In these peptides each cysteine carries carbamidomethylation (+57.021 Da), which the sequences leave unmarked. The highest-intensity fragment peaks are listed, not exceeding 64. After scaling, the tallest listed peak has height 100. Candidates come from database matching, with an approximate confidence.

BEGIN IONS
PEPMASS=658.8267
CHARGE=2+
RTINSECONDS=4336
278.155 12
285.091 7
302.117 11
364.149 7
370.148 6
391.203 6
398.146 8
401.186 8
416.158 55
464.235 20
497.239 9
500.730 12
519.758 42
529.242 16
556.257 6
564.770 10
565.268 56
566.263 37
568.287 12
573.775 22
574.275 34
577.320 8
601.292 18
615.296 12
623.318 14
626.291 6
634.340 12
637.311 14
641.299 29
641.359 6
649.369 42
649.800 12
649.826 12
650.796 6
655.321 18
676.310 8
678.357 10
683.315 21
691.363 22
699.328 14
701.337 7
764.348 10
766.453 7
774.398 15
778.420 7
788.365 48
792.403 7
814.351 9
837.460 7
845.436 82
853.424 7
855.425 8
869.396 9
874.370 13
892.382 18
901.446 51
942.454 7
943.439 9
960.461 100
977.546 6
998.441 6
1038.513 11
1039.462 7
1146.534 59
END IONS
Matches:
- AVWDAT(-h2o)GGLWMK - fairly high, 90%
Molecular formula: C62H89N15O15S
Theoretical neutral mass: 1315.6383 Da
Mass error: +0.4 ppm
Matched intensity: 45%
Cleavages seen: 10 of 11
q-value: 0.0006
Fragment matches:
mz,ion
278.155,y2
302.117,int. WD
401.186,int. VWD
464.235,y3
564.770,y10-H2O(2+)
565.268,y10-NH3(2+)
573.775,y10(2+)
577.320,y4
623.318,y11(2+)
626.291,b6
634.340,y5
649.826,prec-H2O(2+)
655.321,a7
683.315,b7
691.363,y6
774.398,y7
845.436,y8
853.424,b9
942.454,y9-H2O
943.439,y9-NH3
960.461,y9
1146.534,y10

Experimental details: The specimen is from Adineta vaga. Experimental condition: material: whole animal soluble protein extract. The peptides come from proteins digested with trypsin. Run on timsTOF Pro.